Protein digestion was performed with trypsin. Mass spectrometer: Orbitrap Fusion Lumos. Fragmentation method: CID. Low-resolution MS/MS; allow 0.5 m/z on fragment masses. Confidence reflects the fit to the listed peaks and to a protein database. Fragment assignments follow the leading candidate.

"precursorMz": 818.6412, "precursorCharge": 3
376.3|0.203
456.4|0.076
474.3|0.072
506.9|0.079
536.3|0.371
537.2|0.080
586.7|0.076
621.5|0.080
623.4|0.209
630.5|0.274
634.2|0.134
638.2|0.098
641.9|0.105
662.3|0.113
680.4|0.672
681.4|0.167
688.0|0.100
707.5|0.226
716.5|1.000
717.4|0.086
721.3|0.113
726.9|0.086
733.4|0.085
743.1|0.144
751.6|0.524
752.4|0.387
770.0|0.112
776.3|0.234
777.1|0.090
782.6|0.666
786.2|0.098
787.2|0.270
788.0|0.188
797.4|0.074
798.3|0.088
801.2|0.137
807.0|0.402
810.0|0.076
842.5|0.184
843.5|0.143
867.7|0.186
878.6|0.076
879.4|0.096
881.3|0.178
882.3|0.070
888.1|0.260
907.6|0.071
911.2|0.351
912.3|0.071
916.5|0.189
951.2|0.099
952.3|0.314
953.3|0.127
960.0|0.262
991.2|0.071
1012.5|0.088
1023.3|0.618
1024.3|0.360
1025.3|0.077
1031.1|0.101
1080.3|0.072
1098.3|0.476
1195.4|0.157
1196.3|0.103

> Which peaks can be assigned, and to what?
376.3 is y1 | 456.4 is y6++ | 474.3 is b4 | 506.9 is y7++ | 536.3 is y2 | 537.2 is y2 isotope | 586.7 is y8++ | 623.4 is y3 | 630.5 is y9++ | 634.2 is b5 | 641.9 is b12++ | 662.3 is y4-H2O | 680.4 is y4 | 681.4 is y4 isotope | 688.0 is y10++ | 707.5 is y11-H2O++ | 716.5 is y11++ | 721.3 is b6 | 733.4 is y5-H2O | 751.6 is y12++ or y5 | 787.2 is y13++ | 867.7 is y14++ | 881.3 is b7 | 882.3 is b7 isotope | 888.1 is b16++ | 911.2 is y15++ | 916.5 is b17++ | 952.3 is b8 | 953.3 is b8 isotope | 960.0 is b18++ | 991.2 is y16++ | 1012.5 is y7 | 1023.3 is b9 | 1024.3 is b9 isotope | 1080.3 is b10 | 1195.4 is b11 | 1196.3 is b11 isotope

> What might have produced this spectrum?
{"M[+15.9949]DPNC[+57.0215]SC[+57.0215]AAGDSC[+57.0215]TC[+57.0215]AGSC[+57.0215]K[+229.1629]": 0.95}

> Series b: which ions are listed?
b4, b5, b6, b7, b8, b9, b10, b11, b12, b16, b17 and b18.

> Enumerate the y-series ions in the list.
y1, y2, y3, y4, y6, y7, y8, y9, y10, y11, y13, y14, y15 and y16.

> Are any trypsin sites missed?
The peptide contains none.